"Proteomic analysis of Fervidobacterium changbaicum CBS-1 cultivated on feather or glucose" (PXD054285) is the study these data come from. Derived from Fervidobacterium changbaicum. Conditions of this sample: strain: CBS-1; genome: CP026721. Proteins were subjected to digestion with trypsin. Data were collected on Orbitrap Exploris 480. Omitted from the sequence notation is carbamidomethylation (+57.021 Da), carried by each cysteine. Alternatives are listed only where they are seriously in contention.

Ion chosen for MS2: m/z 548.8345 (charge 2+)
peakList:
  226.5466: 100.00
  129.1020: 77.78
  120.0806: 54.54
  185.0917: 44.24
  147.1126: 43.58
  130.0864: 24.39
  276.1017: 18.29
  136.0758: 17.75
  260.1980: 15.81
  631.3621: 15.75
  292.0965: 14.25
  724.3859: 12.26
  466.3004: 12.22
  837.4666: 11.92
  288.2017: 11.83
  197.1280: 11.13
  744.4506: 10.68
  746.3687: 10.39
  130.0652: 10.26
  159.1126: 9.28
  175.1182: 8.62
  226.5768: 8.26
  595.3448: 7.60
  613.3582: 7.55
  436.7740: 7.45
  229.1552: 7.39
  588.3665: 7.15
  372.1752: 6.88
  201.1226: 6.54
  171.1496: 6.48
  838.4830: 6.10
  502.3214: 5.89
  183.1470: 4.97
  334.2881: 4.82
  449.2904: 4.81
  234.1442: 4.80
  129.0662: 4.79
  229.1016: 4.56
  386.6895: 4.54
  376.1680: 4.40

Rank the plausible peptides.
1. [Gln->pyro-Glu]-QIKLEEILK (confidence 99%)

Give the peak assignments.
| m/z | ion |
|---|---|
| 147.1126 | y1 |
| 260.1980 | y2 |
| 502.3214 | y4 |
| 631.3621 | y5 |
| 744.4506 | y6 |
| 436.7740 | y7(2+) |
| 466.3004 | b4 |
| 595.3448 | b5 |
| 724.3859 | b6 |
| 837.4666 | b7 |
| 129.1020 | y1-H2O |
| 130.0864 | y1-NH3 |
| 613.3582 | y5-H2O |
| 197.1280 | a2 |
| 372.1752 | internal-LEE |